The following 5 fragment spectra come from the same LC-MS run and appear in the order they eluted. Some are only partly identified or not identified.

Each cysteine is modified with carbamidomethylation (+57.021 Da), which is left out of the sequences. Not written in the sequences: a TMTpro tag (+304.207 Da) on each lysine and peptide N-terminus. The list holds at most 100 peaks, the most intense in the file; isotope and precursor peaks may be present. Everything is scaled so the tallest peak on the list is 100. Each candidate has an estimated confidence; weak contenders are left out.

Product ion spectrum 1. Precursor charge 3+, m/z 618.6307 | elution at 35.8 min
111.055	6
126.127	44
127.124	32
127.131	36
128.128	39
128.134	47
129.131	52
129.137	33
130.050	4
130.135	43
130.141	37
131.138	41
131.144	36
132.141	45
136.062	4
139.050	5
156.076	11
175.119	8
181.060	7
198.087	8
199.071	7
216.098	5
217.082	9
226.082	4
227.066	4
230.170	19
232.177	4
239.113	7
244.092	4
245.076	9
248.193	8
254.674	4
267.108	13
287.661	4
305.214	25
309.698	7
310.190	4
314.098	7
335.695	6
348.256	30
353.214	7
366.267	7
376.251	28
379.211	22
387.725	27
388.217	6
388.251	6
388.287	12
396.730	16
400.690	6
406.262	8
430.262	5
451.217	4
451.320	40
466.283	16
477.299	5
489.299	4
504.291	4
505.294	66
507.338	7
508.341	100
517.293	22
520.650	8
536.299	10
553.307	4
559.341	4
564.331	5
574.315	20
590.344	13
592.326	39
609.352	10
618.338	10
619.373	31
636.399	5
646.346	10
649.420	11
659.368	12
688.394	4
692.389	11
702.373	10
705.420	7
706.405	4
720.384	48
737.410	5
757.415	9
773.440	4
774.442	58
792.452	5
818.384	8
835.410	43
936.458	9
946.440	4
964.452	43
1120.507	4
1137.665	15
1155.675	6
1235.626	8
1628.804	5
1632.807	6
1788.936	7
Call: AESQN(deam)ES(ph)SQGK - 0.75
Peak labels:
508.341 y2
505.294 b2
129.131 reporter ion
720.384 b4
128.134 reporter ion
132.141 reporter ion
126.127 reporter ion
130.135 reporter ion
835.410 b5
964.452 b6
131.138 reporter ion
451.320 y1
592.326 b3
128.128 reporter ion
130.141 reporter ion
131.144 reporter ion
127.131 reporter ion
129.137 reporter ion
127.124 reporter ion
348.256 a1
376.251 b1
305.214 cleaved tag
574.315 b3-18
396.730 y5-98^2
692.389 a4
702.373 b4-18
936.458 a6
217.082 int ES
245.076 int N(deam)E
818.384 b5-17
198.087 int SQ-18
199.071 int ES-18
353.214 y4-18^2
705.420 y4-18
636.399 y3
792.452 y5-98
564.331 a3
477.299 a2
216.098 int SQ
254.674 y2^2
227.066 int N(deam)E-18
244.092 int QN(deam)
946.440 b6-18
310.190 y3-17^2
1120.507 b8-98
706.405 y4-17

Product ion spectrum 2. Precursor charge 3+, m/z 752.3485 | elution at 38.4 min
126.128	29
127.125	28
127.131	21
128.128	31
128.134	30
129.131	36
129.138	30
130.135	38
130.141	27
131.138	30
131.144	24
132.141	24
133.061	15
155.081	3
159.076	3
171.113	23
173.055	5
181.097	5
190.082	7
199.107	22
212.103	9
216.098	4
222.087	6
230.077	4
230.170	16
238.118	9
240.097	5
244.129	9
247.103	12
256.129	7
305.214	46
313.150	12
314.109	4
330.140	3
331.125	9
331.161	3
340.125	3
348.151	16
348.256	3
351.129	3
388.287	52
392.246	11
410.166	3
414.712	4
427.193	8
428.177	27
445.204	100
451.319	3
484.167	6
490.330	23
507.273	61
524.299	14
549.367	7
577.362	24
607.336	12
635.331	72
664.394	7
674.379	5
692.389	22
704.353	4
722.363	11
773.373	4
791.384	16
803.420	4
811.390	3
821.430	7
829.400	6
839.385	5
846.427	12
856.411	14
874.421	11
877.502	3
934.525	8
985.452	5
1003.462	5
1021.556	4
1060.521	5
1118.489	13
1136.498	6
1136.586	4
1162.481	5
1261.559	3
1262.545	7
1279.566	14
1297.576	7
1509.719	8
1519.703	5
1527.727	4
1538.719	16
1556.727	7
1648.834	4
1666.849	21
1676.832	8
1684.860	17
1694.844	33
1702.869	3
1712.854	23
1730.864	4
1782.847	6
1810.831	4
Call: SDQSS(ph)TEDSGKPTGGN - 0.80; SDQSST(ph)EDSGKPTGGN - 0.15
Too few site-determining ions to place the modification firmly.
Peak labels (best match):
445.204 y5
635.331 b3
507.273 b2
305.214 cleaved tag
130.135 reporter ion
129.131 reporter ion
128.128 reporter ion
131.138 reporter ion
129.138 reporter ion
128.134 reporter ion
126.128 reporter ion
127.125 reporter ion
428.177 y5-17
130.141 reporter ion
132.141 reporter ion
131.144 reporter ion
577.362 int SGK
1712.854 b11-98
692.389 int DSGK
127.131 reporter ion
791.384 b5-98
348.151 y4
607.336 a3
247.103 y3
313.150 int PTGG
722.363 b4
392.246 b1
238.118 int PTG-18
331.125 y4-17
934.525 y7
427.193 y5-18
190.082 y2
256.129 int PTG
1136.498 b8-98
1782.847 a11
173.055 y2-17
1021.556 y8
216.098 int TGG
704.353 b4-18
1810.831 b11
1136.586 y9
230.077 y3-17
330.140 y4-18
877.502 y6

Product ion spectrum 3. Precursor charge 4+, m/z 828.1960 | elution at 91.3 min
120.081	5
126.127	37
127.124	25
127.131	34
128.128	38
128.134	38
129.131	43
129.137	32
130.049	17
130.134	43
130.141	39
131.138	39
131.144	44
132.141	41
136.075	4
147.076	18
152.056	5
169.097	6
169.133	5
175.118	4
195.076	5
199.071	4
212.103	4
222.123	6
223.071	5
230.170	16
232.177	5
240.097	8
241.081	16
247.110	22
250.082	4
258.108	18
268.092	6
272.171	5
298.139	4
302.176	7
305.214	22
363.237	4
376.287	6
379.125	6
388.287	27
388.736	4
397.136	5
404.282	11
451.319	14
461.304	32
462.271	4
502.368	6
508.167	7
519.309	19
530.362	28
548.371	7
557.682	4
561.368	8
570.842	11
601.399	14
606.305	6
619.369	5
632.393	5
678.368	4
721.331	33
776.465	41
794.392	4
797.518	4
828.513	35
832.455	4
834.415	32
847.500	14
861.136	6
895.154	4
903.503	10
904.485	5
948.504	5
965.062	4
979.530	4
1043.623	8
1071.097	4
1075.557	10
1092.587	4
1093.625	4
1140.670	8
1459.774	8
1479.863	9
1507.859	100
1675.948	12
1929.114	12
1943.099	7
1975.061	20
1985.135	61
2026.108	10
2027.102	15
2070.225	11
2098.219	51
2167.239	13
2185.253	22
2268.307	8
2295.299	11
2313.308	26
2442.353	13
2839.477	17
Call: ADDDIIQKPAETS(ph)PPPVAPKPM - 0.70; ADDDIIQKPAET(ph)SPPPVAPKPM - 0.25
Too few site-determining ions to place the modification firmly.
Peak labels (best match):
1507.859 b8
131.144 reporter ion
129.131 reporter ion
130.134 reporter ion
776.465 y4
132.141 reporter ion
130.141 reporter ion
131.138 reporter ion
128.134 reporter ion
128.128 reporter ion
126.127 reporter ion
127.131 reporter ion
721.331 b4
129.137 reporter ion
834.415 b5
127.124 reporter ion
305.214 cleaved tag
247.110 y2
1975.061 b13-98
601.399 int KPA
847.500 y5
1675.948 b10
570.842 y8^2
1075.557 b7
1479.863 a8
1140.670 y8
1043.623 y7
606.305 b3
619.369 y9^2
388.736 y4^2
462.271 int PPPVA
298.139 int PAE
797.518 int PVAPK

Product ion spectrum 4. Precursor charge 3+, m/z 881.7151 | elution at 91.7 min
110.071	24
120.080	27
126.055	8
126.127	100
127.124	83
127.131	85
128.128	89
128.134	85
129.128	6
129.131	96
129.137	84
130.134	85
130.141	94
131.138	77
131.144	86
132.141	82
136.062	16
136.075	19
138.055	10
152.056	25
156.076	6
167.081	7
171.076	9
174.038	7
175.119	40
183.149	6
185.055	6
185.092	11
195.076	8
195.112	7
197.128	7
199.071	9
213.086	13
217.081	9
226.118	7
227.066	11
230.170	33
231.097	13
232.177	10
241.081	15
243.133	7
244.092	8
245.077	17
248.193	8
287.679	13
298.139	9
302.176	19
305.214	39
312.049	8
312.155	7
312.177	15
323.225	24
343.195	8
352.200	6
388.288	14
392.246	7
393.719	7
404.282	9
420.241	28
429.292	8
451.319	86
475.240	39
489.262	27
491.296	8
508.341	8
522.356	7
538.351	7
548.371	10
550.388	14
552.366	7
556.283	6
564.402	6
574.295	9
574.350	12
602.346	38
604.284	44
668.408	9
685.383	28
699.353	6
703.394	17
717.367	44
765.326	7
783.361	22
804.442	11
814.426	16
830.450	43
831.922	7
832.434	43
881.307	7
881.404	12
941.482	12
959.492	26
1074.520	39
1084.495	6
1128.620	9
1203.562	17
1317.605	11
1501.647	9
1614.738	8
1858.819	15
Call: N(deam)S(ph)IT(ph)EISDNEDELLEYHR as its M+1 isotope - 0.90
Modifications: deamidation on N1, phosphorylation on S2 and phosphorylation on T4
Share of listed intensity explained: 66%
Peak labels:
126.127 reporter ion
129.131 reporter ion
130.141 reporter ion
128.128 reporter ion
131.144 reporter ion
127.131 reporter ion
128.134 reporter ion
130.134 reporter ion
129.137 reporter ion
127.124 reporter ion
132.141 reporter ion
131.138 reporter ion
604.284 y4
717.367 y5
830.450 y6
175.119 y1
305.214 cleaved tag
475.240 y3
1074.520 y8
602.346 b3-98
420.241 b1
489.262 b2-98
959.492 y7
110.071 immonium H
783.361 b4-98
136.075 immonium Y
1203.562 y9
312.177 y2
941.482 y7-18
1317.605 y10
1501.647 y12-18
1614.738 y13-18
392.246 a1
699.353 y5-18
129.128 reporter ion

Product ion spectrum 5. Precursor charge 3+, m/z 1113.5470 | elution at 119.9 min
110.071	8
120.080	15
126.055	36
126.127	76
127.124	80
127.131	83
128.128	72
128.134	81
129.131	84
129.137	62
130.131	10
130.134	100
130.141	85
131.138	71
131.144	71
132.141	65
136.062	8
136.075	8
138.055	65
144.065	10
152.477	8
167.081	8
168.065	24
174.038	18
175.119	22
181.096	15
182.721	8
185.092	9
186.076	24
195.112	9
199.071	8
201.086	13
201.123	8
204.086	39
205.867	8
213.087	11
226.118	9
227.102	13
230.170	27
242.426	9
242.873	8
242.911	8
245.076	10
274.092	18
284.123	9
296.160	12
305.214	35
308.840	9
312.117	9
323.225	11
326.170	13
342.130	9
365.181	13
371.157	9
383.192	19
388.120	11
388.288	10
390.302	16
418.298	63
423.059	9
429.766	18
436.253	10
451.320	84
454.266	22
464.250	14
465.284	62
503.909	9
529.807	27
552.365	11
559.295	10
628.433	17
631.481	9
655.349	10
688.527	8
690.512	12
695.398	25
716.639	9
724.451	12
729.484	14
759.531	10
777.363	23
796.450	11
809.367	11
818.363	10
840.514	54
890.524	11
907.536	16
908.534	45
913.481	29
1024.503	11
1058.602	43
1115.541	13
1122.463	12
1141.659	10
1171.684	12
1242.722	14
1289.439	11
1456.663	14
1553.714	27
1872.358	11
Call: LPLTEAELALIAT(ph)PPEDSDM(ox)ASLQQQR as its M+1 isotope - 0.55; LPLTEAELALIATPPEDS(ph)DM(ox)ASLQQQR as its M+1 isotope - 0.15
Too few site-determining ions to place the modification firmly.
Peak labels (best match):
130.134 reporter ion
130.141 reporter ion
129.131 reporter ion
127.131 reporter ion
128.134 reporter ion
127.124 reporter ion
126.127 reporter ion
128.128 reporter ion
131.138 reporter ion
131.144 reporter ion
132.141 reporter ion
418.298 b1
129.137 reporter ion
840.514 b5-18
1058.602 b7
305.214 cleaved tag
913.481 y8-64
1553.714 y14-64
777.363 y14-64^2
175.119 y1
628.433 b3
390.302 a1
1456.663 y13-64
729.484 b4
1242.722 b9
1115.541 y10-64
1171.684 b8
809.367 y14^2
655.349 y5-17
130.131 reporter ion
559.295 y4

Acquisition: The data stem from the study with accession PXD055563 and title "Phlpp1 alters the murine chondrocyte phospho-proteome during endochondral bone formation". Sample: Mus musculus. Experimental condition: material: chondrocytes; extract: phosphopeptide enriched (Fe-NTA); fraction: 08. Protease used: trypsin. Instrument for these spectra: Orbitrap Fusion Lumos.